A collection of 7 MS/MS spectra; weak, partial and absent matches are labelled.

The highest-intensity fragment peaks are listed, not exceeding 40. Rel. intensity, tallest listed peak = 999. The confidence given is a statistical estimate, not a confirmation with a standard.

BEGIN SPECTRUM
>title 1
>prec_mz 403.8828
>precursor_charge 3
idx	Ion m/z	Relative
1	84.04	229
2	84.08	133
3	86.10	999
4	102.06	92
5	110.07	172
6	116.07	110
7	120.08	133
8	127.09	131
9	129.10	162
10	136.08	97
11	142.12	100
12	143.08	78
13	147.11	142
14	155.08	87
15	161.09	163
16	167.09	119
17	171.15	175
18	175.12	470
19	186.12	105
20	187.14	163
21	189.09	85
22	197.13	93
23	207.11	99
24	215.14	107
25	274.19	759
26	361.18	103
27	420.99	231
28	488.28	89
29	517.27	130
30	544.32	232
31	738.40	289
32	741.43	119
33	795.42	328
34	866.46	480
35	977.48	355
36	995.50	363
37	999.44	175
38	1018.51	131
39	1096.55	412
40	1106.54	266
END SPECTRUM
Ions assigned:
* 86.10 = imm(L/I)
* 866.46 = y8
* 175.12 = y1
* 1096.55 = y10
* 995.50 = y9
* 977.48 = y9-H2O
* 795.42 = y7
* 738.40 = y6
* 544.32 = y5
* 84.04 = imm(E-H2O)
* 110.07 = imm(H)
* 187.14 = a2
* 215.14 = b2
* 197.13 = b2-H2O
* 102.06 = imm(E)
* 143.08 = int. AA
Putative IDs: {"LTEAGH(cam)NLAAR": "high"}
Modified residues: carbamidomethylation on H6
Bonds covered: 7 of 10
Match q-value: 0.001
Measured neutral mass: 1208.627 Da

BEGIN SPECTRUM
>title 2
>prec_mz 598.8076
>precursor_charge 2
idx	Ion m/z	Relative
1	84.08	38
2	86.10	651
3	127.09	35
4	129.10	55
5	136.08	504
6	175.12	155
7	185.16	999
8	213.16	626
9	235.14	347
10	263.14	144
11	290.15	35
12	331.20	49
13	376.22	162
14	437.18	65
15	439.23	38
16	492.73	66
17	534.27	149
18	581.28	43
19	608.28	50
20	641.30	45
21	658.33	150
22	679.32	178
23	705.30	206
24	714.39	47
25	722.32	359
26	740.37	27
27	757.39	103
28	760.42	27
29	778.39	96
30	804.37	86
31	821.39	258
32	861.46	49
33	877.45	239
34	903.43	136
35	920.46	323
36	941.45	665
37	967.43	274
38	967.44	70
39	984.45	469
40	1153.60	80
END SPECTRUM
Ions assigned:
* 185.16 = a2
* 86.10 = imm(L/I)
* 213.16 = b2
* 136.08 = imm(Y)
* 984.45 = y7
* 722.32 = y5
* 235.14 = int. VY-CO
* 920.46 = y7-CH4SO
* 967.43 = y7-NH3
* 821.39 = y6
* 705.30 = y5-NH3
* 376.22 = b3
* 175.12 = y1
* 658.33 = y5-CH4SO
* 263.14 = int. VY
* 757.39 = y6-CH4SO
* 804.37 = y6-NH3
* 492.73 = y7++
* 437.18 = y3
* 608.28 = y4
* 290.15 = y2
Putative IDs: {"IVYVNK(carb)M(ox)DR": "high"}
Modified residues: carbamylation on K6 and oxidation on M7
Bonds covered: 7 of 8
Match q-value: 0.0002
From protein: Elongation factor G 1 (fusA, Q9HWD2)
Measured neutral mass: 1195.601 Da

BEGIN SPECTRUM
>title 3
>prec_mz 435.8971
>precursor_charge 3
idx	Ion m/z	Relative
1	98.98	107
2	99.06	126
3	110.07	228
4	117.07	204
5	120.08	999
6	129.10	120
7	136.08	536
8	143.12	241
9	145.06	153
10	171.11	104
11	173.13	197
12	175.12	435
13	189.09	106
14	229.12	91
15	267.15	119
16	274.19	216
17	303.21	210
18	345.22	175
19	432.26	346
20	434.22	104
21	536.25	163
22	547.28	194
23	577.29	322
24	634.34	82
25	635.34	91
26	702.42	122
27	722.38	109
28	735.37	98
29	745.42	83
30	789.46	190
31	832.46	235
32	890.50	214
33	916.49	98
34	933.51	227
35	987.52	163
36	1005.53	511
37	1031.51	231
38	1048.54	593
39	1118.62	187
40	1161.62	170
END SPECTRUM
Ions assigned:
* 1048.54 = y9
* 832.46 = y7
* 1031.51 = y9-NH3
* 933.51 = y8
* 303.21 = y2
* 117.07 = a2
* 1161.62 = y10
* 145.06 = b2
* 129.10 = y1-H2O
* 916.49 = y8-NH3
* 745.42 = y6
Putative IDs: {"GSLDTSGVK(carb)DRK": "high"}
Modified residues: carbamylation on K9
Bonds covered: 6 of 11
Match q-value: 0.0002
From protein: Small ribosomal subunit protein uS12 (rpsL, Q9HWD0)
Measured neutral mass: 1304.669 Da

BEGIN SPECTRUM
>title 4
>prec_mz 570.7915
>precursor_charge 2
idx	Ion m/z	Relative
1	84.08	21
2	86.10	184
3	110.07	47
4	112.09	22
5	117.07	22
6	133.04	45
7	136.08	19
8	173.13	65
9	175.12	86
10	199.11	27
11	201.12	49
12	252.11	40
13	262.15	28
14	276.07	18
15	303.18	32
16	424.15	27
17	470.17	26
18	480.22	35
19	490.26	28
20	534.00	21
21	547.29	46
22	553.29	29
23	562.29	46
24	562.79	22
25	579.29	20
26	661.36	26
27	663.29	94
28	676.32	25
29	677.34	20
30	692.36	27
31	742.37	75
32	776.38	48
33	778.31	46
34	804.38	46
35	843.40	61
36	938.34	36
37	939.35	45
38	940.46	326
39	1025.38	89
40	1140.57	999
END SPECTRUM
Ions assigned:
* 1140.57 = precursor
* 86.10 = imm(L/I)
* 175.12 = y1
* 110.07 = imm(H)
* 562.29 = y6
* 252.11 = b2
* 480.22 = b4
* 262.15 = y2
* 112.09 = imm(R-NH3)
* 579.29 = b5
Putative IDs: {"GH(cam)IDVAASASR": "low", "(cam)-GHIDVAASASR": "very low"}
Measured neutral mass: 1139.568 Da

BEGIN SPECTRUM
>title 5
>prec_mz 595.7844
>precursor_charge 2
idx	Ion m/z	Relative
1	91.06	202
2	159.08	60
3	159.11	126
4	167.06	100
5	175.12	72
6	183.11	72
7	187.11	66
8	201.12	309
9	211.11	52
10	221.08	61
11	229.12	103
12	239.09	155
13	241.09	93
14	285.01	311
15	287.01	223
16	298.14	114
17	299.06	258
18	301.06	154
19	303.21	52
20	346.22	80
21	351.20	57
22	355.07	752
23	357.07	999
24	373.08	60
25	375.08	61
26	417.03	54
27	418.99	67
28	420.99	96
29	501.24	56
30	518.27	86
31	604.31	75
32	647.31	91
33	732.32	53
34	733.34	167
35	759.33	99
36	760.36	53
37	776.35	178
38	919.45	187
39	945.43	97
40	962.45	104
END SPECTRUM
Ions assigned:
* 201.12 = a2
* 776.35 = y6
* 298.14 = b3-H2O
* 962.45 = y8
* 229.12 = b2
* 759.33 = y6-NH3
* 945.43 = y8-NH3
* 647.31 = y5
* 518.27 = y4
* 346.22 = y2
* 175.12 = y1
* 501.24 = y4-NH3
* 211.11 = b2-H2O
Putative IDs: {"EVSVEEGDK(carb)R": "high"}
Modified residues: carbamylation on K9
Bonds covered: 6 of 9
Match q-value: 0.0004
From protein: UDP-3-O-acyl-N-acetylglucosamine deacetylase (lpxC, P47205)
Measured neutral mass: 1189.554 Da

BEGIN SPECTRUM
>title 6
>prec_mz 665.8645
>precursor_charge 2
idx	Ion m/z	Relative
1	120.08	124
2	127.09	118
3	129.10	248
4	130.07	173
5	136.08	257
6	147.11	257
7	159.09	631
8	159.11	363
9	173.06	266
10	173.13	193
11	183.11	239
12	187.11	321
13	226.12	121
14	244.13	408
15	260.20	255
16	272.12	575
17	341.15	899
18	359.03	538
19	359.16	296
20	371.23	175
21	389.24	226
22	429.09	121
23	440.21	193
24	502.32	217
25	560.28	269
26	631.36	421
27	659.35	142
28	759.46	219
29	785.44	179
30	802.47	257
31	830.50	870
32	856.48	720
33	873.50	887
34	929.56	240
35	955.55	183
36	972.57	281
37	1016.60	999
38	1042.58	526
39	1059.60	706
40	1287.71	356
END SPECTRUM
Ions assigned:
* 341.15 = b4-H2O
* 873.50 = y7
* 856.48 = y7-NH3
* 1059.60 = y9
* 272.12 = b3
* 1042.58 = y9-NH3
* 631.36 = y5
* 244.13 = a3
* 159.11 = int. VS-CO
* 187.11 = int. VS
* 359.16 = b4
* 972.57 = y8
* 173.06 = b2
* 802.47 = y6
* 147.11 = y1
* 260.20 = y2
* 129.10 = y1-H2O
* 389.24 = y3
* 502.32 = y4
* 440.21 = b5-H2O
* 955.55 = y8-NH3
* 785.44 = y6-NH3
* 371.23 = y3-H2O
Putative IDs: {"DGVSVAK(carb)EIELK": "high"}
Modified residues: carbamylation on K7
Bonds covered: 10 of 11
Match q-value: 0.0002
From protein: Chaperonin GroEL (groEL, P30718)
Measured neutral mass: 1329.714 Da

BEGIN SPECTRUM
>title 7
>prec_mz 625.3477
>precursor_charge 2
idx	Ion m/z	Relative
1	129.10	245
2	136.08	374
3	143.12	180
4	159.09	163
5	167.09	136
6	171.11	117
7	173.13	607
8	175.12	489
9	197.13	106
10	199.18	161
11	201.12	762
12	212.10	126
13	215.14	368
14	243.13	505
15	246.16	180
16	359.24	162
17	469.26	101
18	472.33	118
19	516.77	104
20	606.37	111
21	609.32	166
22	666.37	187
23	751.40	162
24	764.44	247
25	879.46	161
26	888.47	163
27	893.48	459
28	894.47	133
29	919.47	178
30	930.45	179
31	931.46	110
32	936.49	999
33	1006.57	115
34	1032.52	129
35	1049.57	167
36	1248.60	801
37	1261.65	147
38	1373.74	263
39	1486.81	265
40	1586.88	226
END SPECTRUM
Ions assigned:
* 936.49 = y8
* 201.12 = b2
* 173.13 = a2
* 175.12 = y1
* 764.44 = y6
* 919.47 = y8-NH3
* 1049.57 = y9
* 879.46 = y7
* 606.37 = y4
* 516.77 = y9-NH3++
Putative IDs: {"SLIGDSAFLK(carb)R": "high"}
Modified residues: carbamylation on K10
Bonds covered: 6 of 10
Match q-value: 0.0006
Measured neutral mass: 1248.681 Da

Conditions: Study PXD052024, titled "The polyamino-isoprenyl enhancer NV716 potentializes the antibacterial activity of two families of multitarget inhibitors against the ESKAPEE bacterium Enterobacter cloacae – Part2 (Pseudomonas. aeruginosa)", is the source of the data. The sample was sourced from Pseudomonas aeruginosa BWHPSA046. Protease for the digest: trypsin. Measured on Q Exactive Plus. The peak lists were processed by MaxQuant, which moves fragments of known charge to their 1+ m/z.